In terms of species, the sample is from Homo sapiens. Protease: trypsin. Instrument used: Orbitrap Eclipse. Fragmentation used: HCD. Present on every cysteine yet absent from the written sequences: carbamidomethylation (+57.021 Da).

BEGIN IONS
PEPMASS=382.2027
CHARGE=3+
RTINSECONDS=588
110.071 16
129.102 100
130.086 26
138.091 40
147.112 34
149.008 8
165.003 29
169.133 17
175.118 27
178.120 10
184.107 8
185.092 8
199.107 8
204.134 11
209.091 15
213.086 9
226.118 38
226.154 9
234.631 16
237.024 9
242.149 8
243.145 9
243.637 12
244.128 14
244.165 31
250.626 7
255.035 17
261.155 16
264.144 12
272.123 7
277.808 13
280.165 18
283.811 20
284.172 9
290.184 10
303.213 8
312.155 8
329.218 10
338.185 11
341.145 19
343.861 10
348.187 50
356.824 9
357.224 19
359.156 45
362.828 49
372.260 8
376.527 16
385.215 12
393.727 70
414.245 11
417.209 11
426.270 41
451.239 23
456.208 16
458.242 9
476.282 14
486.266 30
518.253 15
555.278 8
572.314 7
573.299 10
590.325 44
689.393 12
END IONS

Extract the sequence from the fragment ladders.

Taking the precursor at m/z 382.2027 with its charge of 3+, we get a neutral mass of 1143.586 Da.

y series, reading in from the C-terminus, initial value water plus a proton (19.018):
y1 147.112: +128.094 = K
y2 204.134: +57.022 = G
y3 261.155: +57.021 = G
y4 348.187: +87.032 = S
y5 476.282: +128.095 = K
y6 590.325: +114.043 = N
y7 689.393: +99.068 = V
From the final y ion to the whole peptide (MH+): 455.20 = a gap (residues unknown)

The b series is read from the N-terminus and starts from a proton (1.007):
b2 244.128: +243.121 = a gap that could be D + K, or G + W, or R + S
b3 359.156: +115.028 = D
b4 456.208: +97.052 = P
b5 555.278: +99.070 = V

Sequence with mass gaps: (243.121 Da)DPVNKSGGK.

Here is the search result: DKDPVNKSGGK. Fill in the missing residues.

DK weighs 243.122, for the gap of 243.121.
Calculated mass 1143.588 Da; observed 1143.586 Da.

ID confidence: very strong, 99%
Peak identities: 129.102 is y1-H2O, 130.086 is y1-NH3, 147.112 is y1, 204.134 is y2, 226.118 is b2-H2O, 243.145 is y3-H2O, 244.128 is b2, 261.155 is y3, 312.155 is DPV internal, 341.145 is b3-H2O, 343.861 is y10+++, 348.187 is y4, 359.156 is b3, 376.527 is prec-NH3+++, 385.215 is y8-NH3++, 393.727 is y8++, 451.239 is y9++, 456.208 is b4, 476.282 is y5, 555.278 is b5, 572.314 is y6-H2O, 573.299 is y6-NH3, 590.325 is y6, 689.393 is y7